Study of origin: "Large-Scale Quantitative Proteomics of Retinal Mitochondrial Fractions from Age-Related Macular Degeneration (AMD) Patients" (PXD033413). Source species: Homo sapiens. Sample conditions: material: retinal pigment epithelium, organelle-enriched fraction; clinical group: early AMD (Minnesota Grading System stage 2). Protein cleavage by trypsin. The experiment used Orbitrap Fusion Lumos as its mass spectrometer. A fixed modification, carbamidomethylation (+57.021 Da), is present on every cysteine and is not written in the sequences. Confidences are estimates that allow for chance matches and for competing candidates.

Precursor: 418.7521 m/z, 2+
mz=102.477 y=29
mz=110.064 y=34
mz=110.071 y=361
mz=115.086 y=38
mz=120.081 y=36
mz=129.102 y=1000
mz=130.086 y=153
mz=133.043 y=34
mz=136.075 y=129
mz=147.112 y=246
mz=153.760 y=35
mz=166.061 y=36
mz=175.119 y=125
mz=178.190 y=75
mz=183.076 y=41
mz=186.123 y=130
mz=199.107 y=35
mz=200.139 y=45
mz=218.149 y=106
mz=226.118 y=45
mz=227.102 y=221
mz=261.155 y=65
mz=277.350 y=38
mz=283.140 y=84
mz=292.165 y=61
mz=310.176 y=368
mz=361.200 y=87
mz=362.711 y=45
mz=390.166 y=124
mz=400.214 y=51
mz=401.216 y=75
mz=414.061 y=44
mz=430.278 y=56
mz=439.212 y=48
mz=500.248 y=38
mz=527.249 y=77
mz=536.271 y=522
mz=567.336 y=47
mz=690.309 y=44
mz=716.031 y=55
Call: KYKQAAK
Confidence in the match: 0.65
Fragment matches: 129.102 (y1-18), 130.086 (y1-17), 136.075 (Imm-Y), 147.112 (y1), 200.139 (y2-18), 218.149 (y2), 292.165 (b2), 310.176 (b5^2), 400.214 (y4-17)